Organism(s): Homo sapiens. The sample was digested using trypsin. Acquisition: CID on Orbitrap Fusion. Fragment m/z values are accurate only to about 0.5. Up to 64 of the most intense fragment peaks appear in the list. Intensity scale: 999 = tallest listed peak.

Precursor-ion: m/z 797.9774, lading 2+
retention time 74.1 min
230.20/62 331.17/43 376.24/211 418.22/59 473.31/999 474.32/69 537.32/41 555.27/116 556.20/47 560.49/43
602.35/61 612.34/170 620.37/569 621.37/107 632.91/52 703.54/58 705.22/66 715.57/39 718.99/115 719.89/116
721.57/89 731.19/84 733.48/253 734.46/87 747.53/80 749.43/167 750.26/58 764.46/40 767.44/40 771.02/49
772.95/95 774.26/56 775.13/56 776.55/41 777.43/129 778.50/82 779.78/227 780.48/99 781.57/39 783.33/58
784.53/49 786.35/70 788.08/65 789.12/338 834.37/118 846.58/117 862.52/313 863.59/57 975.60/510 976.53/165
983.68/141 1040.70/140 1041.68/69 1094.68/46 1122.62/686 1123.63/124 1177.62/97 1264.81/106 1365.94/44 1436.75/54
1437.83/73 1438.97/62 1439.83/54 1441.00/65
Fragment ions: 376.24 y1 | 473.31 y2 | 620.37 y3 | 733.48 y4 | 846.58 y5 | 983.68 y6 | 1040.70 y7 | 1177.62 y8 | 1264.81 y9 | 632.91 y9++ | 331.17 b1 | 418.22 b2 | 555.27 b3 | 612.34 b4 | 749.43 b5 | 862.52 b6 | 975.60 b7 | 1122.62 b8 | 602.35 y3-H2O | 715.57 y4-H2O | 537.32 b3-H2O | 1094.68 a8 | 789.12 precursor-H2O++ | 474.32 y2 isotope | 556.20 b3 isotope | 621.37 y3 isotope | 734.46 y4 isotope | 750.26 b5 isotope | 863.59 b6 isotope | 976.53 b7 isotope | 1041.68 y7 isotope | 1123.63 b8 isotope
Interpretation: (+229.16)-TSHGHLIFPK(+229.16)
P(correct): 99%
Mods: a TMT 6/10/11-plex tag on the N-terminus and a TMT 6/10/11-plex tag on K10; Calculated monoisotopic mass: 1593.9397 Da; Precursor mass error: +0.3 ppm; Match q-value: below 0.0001; Protein match: Integrin alpha-2 (ITGA2, P17301); Order taken from the database: none